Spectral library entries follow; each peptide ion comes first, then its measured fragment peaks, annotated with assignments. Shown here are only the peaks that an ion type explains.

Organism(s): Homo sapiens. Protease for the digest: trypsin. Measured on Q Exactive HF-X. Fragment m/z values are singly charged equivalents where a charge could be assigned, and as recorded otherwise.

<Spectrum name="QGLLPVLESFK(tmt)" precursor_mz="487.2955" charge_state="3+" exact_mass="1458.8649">
<peak_mz>376.2757 610.3770 120.0808 523.3449 299.1716 230.1702 169.1337 197.1284 412.2558 739.4194 102.0550 394.2451 721.4094 608.3781 282.1431 186.0875 243.1344 509.3091 310.2127 395.2275 271.1769 215.1392 590.3669 281.1612 580.3828 384.2609 183.1495 852.5023 168.0770 262.1756 481.3159 492.2817 101.0708 211.1444</peak_mz>
<height>100 59 54 49 45 43 31 25 23 23 20 17 14 13 9 9 9 8 8 7 6 6 6 6 5 5 4 4 4 4 4 4 3 3</height>
<label>"y1" "y3" "imm(F)" "y2" "b3" "whole tag" "internal-PV-CO" "internal-PV" "b4" "y4" "imm(E)" "b4-H2O" "y4-H2O" "b6" "b3-NH3" "b2" "internal-LE" "b5" "internal-LPV" "b4-NH3" "a3" "internal-LE-CO" "b6-H2O" "b3-H2O" "a6" "a4" "internal-LP-CO" "y5" "b2-H2O" "y2++" "a5" "b5-NH3" "a1" "internal-LP"</label>
</Spectrum>
ID confidence: 0.99

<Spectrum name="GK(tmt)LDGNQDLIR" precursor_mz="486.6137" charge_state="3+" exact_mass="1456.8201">
<peak_mz>175.1191 230.1702 401.2874 158.0925 627.3459 415.2865 101.0710 271.1767 510.3605 516.3140 288.2036 500.3765 528.3724 643.3918 112.0869 815.4380 700.4196</peak_mz>
<height>100 96 27 26 23 21 20 20 19 19 18 12 12 11 9 7 6</height>
<label>"y1" "whole tag" "y3" "y1-NH3" "y5-NH3" "b2" "imm(Q)" "y2-NH3" "b3-H2O" "y4" "y2" "a3" "b3" "b4" "imm(R-NH3)" "y7" "b5"</label>
</Spectrum>
ID confidence: 0.99